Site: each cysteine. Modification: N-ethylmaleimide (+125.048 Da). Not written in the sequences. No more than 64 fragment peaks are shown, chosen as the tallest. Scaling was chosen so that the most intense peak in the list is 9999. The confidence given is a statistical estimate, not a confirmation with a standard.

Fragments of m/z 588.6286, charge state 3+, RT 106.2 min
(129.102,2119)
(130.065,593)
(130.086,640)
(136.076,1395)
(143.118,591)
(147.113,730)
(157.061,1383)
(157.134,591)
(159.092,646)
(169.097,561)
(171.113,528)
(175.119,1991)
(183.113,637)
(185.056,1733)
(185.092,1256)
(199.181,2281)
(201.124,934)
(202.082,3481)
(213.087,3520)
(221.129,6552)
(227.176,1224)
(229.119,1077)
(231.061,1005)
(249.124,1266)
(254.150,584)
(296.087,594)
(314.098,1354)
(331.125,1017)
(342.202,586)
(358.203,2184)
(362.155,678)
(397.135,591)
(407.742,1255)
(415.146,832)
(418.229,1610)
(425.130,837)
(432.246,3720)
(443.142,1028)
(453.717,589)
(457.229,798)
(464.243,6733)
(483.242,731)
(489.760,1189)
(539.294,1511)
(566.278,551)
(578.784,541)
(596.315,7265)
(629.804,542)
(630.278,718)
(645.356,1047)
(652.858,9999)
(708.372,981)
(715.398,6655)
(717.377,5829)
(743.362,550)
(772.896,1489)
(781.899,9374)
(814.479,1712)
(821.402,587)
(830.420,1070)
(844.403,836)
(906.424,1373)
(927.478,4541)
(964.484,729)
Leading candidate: SNEELNVDLQQYRR
Posterior probability: 99%
Elemental formula: C73H118N24O27 | Theoretical neutral mass: 1762.8598 Da | Error: +2.3 ppm | Bond coverage: 8 of 13 | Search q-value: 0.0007 | Protein: Combover, isoform A (cmb, Q9VU76) | Protein's organism: Drosophila melanogaster | Order not shown by the fragments: S1-N2, L9-R13
Peak annotations: 175.119: y1 | 432.246: y6(2+) | 489.760: y7(2+) | 539.294: y8(2+) | 596.315: y9(2+) | 652.858: y10(2+) | 717.377: y11(2+) | 781.899: y12(2+) | 202.082: b2 | 331.125: b3 | 708.372: y11-18(2+) | 772.896: y12-18(2+) | 185.056: b2-17 | 314.098: b3-17 | 443.142: b4-17 | 201.124: int. DL-28 | 229.119: int. DL | 136.076: immonium Y

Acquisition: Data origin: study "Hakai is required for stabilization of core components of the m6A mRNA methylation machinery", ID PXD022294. The origin of the sample is Drosophila melanogaster. Conditions of this sample: strain: S2R+; material: cells; genotype: control knockdown (lacZ dsRNA). Peptides were produced with trypsin as the protease. Run on Q Exactive Plus, fragmented with HCD.